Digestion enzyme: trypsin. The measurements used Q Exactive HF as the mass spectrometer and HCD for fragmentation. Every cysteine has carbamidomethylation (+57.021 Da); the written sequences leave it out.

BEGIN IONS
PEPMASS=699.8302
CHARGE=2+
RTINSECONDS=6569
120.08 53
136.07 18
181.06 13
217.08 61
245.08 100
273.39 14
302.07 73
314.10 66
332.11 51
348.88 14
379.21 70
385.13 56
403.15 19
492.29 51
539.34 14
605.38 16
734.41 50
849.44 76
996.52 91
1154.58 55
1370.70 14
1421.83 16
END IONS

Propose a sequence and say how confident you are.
{"DESAFDELIGFR": "99%"}

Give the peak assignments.
120.08	imm. F
217.08	a2
245.08	b2
314.10	b3-H2O
332.11	b3
379.21	y3
385.13	b4-H2O
403.15	b4
492.29	y4
605.38	y5
734.41	y6
849.44	y7
996.52	y8
1154.58	y10

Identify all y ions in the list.
y3, y4, y5, y6, y7, y8 and y10.